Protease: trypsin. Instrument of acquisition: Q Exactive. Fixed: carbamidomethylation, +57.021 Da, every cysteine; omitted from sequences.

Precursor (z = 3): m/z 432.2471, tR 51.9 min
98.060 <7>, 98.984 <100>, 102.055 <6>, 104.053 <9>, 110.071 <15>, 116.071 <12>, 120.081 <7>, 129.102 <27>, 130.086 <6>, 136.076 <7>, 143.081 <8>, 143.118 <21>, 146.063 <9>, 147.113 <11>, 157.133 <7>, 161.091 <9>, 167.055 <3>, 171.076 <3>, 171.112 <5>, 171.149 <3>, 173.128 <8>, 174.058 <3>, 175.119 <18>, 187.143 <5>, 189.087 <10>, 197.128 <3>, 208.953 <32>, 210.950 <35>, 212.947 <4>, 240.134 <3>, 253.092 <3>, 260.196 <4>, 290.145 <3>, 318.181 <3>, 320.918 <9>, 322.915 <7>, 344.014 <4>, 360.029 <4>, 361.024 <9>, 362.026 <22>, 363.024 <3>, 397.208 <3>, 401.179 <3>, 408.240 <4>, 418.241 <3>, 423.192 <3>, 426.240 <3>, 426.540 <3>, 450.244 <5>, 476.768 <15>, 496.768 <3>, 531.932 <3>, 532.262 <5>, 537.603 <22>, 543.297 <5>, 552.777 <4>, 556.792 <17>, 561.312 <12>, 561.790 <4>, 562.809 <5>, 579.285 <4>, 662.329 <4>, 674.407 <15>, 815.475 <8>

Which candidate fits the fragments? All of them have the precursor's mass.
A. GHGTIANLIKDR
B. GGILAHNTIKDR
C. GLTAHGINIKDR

C

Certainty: 0.99
What each peak is: [(175.119, "y1"), (290.145, "y2"), (418.241, "y3"), (815.475, "y7"), (408.240, "y7^2+"), (476.768, "y8^2+"), (562.809, "y10^2+"), (171.112, "b2"), (143.118, "a2"), (426.240, "p-H2O^3+"), (110.071, "immonium H")]